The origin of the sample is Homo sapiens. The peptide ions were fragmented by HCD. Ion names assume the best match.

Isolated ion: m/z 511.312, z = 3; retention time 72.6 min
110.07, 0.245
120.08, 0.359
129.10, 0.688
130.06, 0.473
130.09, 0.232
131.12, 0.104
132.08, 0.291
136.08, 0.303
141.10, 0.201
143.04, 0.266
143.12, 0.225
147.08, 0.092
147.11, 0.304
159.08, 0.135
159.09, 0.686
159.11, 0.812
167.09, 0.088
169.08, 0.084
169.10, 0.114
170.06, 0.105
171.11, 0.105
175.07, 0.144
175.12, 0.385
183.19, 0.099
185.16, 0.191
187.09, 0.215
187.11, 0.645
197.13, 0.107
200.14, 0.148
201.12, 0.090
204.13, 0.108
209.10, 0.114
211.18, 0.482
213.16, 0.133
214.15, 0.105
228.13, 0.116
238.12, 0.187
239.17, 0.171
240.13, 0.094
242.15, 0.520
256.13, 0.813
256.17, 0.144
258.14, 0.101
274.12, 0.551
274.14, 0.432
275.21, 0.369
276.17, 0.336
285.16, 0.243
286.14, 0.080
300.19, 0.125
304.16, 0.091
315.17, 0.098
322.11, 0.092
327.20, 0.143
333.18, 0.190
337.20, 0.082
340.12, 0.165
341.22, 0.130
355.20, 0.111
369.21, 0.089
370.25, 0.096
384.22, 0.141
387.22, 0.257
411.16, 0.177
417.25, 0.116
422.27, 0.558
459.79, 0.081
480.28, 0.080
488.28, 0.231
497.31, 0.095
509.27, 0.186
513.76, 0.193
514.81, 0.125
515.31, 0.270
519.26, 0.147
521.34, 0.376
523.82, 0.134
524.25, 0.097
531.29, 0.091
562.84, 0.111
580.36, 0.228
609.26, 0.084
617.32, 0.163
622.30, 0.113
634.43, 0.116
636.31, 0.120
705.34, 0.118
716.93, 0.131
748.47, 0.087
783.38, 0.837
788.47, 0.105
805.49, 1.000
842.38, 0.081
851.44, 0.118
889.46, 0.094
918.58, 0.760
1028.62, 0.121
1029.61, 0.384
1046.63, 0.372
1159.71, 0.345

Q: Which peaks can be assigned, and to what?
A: 120.08 [imm F] | 129.10 [y1-H2O] | 130.09 [y1-NH3] | 147.11 [y1] | 159.11 [a2] | 169.10 [b2-H2O] | 187.11 [b2] | 256.13 [b3-H2O] | 274.14 [b3] | 275.21 [y2] | 285.16 [internal-LGN] | 300.19 [internal-SVL] | 327.20 [internal-NIV] | 341.22 [internal-VLQ] | 355.20 [b4-H2O] | 384.22 [internal-GNIV] | 387.22 [internal-SSVL] | 422.27 [y3] | 459.79 [y8++] | 515.31 [y9-NH3++] | 521.34 [y4] | 523.82 [y9++] | 580.36 [y10++] | 634.43 [y5] | 716.93 [y13++] | 748.47 [y6] | 788.47 [y7-NH3] | 805.49 [y7] | 918.58 [y8] | 1029.61 [y9-NH3] | 1046.63 [y9] | 1159.71 [y10]

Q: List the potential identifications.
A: VSSVLQLGNIVFKK
Certainty: secure
Could also be: -